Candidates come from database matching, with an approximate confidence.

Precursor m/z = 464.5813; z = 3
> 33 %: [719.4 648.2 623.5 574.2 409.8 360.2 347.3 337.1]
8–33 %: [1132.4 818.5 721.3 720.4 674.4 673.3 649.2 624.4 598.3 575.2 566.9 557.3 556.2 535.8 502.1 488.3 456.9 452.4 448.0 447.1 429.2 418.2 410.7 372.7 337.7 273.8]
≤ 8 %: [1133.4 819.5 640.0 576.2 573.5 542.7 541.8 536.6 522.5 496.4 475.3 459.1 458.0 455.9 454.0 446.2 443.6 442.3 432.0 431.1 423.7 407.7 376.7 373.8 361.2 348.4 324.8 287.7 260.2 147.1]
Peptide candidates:
- LMETVVAC[Carbamidomethyl]DIIK [0.99]
Monoisotopic mass: 1390.7200 Da
Matched intensity: 60%
Protein match: Carbon monoxide dehydrogenase (acsE, A0A0U3EME7)
Position in protein: 238-249
Precursor neutral mass: 1390.722 Da
Assigned peaks:
y7^2+: 409.8
y6: 719.4
b5 or y10^2+: 574.2
b11^2+: 623.5
y6^2+: 360.2
b6^2+: 337.1
y5: 648.2
b7^2+: 372.7
b6: 673.3
b5-18: 556.2
y6 isotope: 720.4
y7: 818.5
y4: 488.3
y5 isotope: 649.2
b10: 1132.4
b6 isotope: 674.4
b10^2+: 566.9
y1: 147.1
b4: 475.3
b10 isotope: 1133.4
y5^2+: 324.8
y7 isotope: 819.5
y2: 260.2
y11^2+: 640.0

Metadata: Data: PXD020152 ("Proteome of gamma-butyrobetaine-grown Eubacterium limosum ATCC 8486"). The biological source of the sample is Eubacterium limosum. Cells lysed (RIPA, urea/thiourea), TCA precipitated, reduced, alkylated, trypsin digested; online 2D LC (high-pH C18 in 8 fractions, then low-pH C18) on Orbitrap Fusion, data-dependent MS/MS. Conditions of this sample: strain: ATCC 8486; genome: CP019962.1; material: cells; treatment: gamma-butyrobetaine as growth substrate; dose: 50 mM; medium: defined anaerobic low salt medium. Peptides were generated by digestion with trypsin. Instrument of acquisition: Orbitrap Fusion. Low-resolution MS/MS; allow 0.5 m/z on fragment masses.